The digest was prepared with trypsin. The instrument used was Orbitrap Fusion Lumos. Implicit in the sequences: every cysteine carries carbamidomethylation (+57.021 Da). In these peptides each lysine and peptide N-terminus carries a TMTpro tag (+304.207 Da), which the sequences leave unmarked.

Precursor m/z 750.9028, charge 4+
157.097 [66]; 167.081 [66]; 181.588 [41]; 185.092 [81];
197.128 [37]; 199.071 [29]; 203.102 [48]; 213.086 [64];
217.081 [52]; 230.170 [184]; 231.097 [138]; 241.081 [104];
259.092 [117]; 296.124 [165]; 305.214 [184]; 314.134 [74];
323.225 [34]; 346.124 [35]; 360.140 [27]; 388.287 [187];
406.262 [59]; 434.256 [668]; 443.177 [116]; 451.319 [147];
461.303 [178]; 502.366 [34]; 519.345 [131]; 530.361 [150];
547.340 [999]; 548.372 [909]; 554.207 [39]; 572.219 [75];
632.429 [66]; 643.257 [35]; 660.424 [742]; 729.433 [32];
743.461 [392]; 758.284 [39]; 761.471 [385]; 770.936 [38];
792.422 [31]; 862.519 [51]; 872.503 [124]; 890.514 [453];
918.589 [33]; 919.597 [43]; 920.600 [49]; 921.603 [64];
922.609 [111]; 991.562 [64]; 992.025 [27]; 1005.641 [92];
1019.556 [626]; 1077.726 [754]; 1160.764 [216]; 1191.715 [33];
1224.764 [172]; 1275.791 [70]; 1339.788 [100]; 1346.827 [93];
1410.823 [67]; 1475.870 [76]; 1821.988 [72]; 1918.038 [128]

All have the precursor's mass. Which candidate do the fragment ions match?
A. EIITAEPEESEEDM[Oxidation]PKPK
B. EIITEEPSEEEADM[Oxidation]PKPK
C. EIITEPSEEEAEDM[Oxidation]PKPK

B
The b and y ion matches total 9 for A, 12 for B and 10 for C.

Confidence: high, 99%
Assignments:
* 157.10 = internal PS-CO
* 167.08 = internal PS-H2O
* 185.09 = internal PS
* 199.07 = internal SE-H2O
* 203.10 = internal TE-CO
* 213.09 = internal TE-H2O
* 217.08 = internal SE
* 231.10 = internal TE
* 241.08 = internal EE-H2O
* 259.09 = internal EE
* 296.12 = internal EPS-H2O
* 305.21 = tag ion
* 314.13 = internal EPS
* 346.12 = internal SEE
* 360.14 = internal TEE
* 406.26 = a1+
* 434.26 = b1+
* 443.18 = internal EEPS
* 451.32 = y1+
* 519.35 = a2+
* 530.36 = y2-H2O+
* 547.34 = b2+
* 548.37 = y2+
* 572.22 = internal PSEEE
* 632.43 = a3+
* 643.26 = internal PSEEEA
* 660.42 = b3+
* 743.46 = b4-H2O+
* 761.47 = b4+
* 792.42 = internal DM[Oxidation]PK
* 862.52 = a5+
* 872.50 = b5-H2O+
* 890.51 = b5+
* 991.56 = a6+
* 1019.56 = b6+
* 1077.73 = y4+
* 1160.76 = y5-CH4SO+
* 1224.76 = y5+
* 1275.79 = y6-CH4SO+
* 1339.79 = y6+
* 1346.83 = y7-CH4SO+
* 1410.82 = y7+
* 1475.87 = y8-CH4SO+
* 1918.04 = y12-CH4SO+